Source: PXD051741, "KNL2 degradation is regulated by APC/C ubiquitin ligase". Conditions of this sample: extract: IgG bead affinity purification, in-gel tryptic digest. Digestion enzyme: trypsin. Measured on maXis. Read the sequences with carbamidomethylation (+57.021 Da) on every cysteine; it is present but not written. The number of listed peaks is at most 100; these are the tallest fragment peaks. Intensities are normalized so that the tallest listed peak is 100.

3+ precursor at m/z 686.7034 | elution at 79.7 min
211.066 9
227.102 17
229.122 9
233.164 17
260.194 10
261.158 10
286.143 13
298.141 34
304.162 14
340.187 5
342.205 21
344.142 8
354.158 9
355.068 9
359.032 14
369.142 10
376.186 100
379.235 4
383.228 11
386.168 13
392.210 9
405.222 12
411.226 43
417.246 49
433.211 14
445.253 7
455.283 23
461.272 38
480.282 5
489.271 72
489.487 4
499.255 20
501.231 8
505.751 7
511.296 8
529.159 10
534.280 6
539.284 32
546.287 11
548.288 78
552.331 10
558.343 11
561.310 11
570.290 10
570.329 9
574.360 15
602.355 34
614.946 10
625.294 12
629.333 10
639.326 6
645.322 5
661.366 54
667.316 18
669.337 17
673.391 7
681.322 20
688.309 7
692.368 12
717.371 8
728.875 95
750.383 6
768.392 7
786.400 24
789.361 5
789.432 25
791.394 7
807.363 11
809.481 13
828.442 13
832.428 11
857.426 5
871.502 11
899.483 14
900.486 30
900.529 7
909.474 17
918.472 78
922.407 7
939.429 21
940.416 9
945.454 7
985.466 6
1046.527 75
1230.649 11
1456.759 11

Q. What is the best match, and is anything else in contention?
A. LFDLLPEAIQEQLMLER (very high)

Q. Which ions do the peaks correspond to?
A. internal PE at 227.102, a(2) at 233.164, b(2) at 261.158, internal PEA at 298.141, y(2) at 304.162, internal LPE at 340.187, internal DLL at 342.205, b(3) at 376.186, internal QEQ at 386.168, internal LPEA at 411.226, y(3) at 417.246, a(4) at 461.272, b(4) at 489.271, internal PEAIQ at 539.284, y(4) at 548.288, a(5) at 574.360, b(5) at 602.355, y(5) at 661.366, y(12)^2 at 728.875, y(6) at 789.432, b(7) at 828.442, b(8) at 899.483, y(7) at 918.472, y(8) at 1046.527, y(10) at 1230.649, y(12) at 1456.759

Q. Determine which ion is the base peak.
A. The peak at m/z 376.186 is the ion b(3), which here means the first 3 residues (LFD), charge 1+.

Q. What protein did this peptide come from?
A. Pyrophosphate--fructose 6-phosphate 1-phosphotransferase subunit beta 1 (PFP-BETA1, Q8W4M5), residues 377 to 393.